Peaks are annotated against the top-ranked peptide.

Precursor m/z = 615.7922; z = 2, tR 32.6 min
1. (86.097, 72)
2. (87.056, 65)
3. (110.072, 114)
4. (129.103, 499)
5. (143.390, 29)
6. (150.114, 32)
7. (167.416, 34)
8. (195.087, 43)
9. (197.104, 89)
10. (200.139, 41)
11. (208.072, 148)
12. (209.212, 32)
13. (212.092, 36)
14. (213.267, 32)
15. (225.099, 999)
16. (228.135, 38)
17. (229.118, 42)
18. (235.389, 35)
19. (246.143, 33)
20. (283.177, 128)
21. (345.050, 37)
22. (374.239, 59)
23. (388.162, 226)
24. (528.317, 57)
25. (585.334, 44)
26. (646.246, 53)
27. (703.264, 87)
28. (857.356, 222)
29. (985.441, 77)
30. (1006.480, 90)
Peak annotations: 246.14 -> y2 +NL | 374.24 -> y3 +K | 528.32 -> y5 +PG | 585.33 -> y6 +G | 1006.48 -> y9 +YEE | 225.10 -> b2 +SH | 388.16 -> b3 +Y | 646.25 -> b5 +EE | 703.26 -> b6 +G | 857.36 -> b8 +PG | 985.44 -> b9 +K | 228.14 -> y2-H2O | 229.12 -> y2-NH3 | 197.10 -> a2 | 283.18 -> PGK internal | 86.10 -> imm(L/I) | 87.06 -> imm(N) | 110.07 -> imm(H)
Peptide: SHYEEGPGKNL (99%)
PTMs: none | Elemental formula: C53H79N15O19 | Monoisotopic mass: 1229.5677 Da | Precursor mass error: +1.8 ppm | Explained intensity: 71% | Bond coverage: 6 of 10 | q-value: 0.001 | Observed mass: 1229.570 Da

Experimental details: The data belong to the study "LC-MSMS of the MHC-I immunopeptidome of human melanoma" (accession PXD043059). The sample is from Homo sapiens. Recorded for this sample: extract: MHC class I immunoprecipitated peptides. The peptides were measured without protease digestion. Analysis was carried out on orbitrap.